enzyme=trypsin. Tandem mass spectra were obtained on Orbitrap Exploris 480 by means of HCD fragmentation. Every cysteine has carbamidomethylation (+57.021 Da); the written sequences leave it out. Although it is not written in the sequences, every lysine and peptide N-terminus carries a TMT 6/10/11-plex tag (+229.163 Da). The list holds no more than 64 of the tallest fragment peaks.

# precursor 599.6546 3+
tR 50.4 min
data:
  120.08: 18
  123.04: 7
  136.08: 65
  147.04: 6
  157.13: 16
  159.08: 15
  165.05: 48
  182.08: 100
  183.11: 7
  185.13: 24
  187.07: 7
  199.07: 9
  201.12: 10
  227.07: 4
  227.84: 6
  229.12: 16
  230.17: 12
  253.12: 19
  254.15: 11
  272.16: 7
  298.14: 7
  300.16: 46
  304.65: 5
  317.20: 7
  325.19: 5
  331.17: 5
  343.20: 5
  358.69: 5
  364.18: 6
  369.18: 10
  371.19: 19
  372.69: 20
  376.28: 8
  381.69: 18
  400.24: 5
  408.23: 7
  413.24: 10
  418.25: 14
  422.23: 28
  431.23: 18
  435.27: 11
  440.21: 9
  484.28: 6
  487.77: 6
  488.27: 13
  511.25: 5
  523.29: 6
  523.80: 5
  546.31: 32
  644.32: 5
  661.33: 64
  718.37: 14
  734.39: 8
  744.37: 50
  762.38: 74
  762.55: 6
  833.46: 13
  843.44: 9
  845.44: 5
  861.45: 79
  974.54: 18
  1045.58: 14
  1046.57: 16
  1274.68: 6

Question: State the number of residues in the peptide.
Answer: The peptide is 15 residues long.

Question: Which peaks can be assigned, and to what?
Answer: 182.08 (y1 +Y); 253.12 (y2 +A); 317.20 (b1 +S); 418.25 (b2 +T); 546.31 (b3 +Q); 661.33 (b4 +D); 762.38 (b5 +T); 861.45 (b6 +V); 974.54 (b7 +I); 1045.58 (b8 +A); 400.24 (b2-H2O); 744.37 (b5-H2O); 843.44 (b6-H2O); 734.39 (a5); 833.46 (a6); 157.13 (internal-IA-CO); 159.08 (internal-SA); 183.11 (internal-TV-H2O); 185.13 (internal-IA); 187.07 (internal-DA); 201.12 (internal-TV); 229.12 (internal-LD); 254.15 (internal-ALS-H2O); 272.16 (internal-ALS); 300.16 (internal-ALD); 343.20 (internal-ALSA); 371.19 (internal-ALDA); 413.24 (internal-IALD); 136.08 (immonium Y); 230.17 (cleaved tag); 1046.57 (b8 M+1)

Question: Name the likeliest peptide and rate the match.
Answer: STQDTVIALDALSAY
Match confidence: 99%

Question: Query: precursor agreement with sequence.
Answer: Theoretical m/z 599.6542; mass error +0.7 ppm.

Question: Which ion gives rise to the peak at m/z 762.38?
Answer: The identity of the m/z 762.38 peak is b5: the first 5 residues (STQDT), charge 1+.

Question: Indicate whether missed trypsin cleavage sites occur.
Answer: No, none.

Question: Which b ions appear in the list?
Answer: b1, b2, b3, b4, b5, b6, b7 and b8.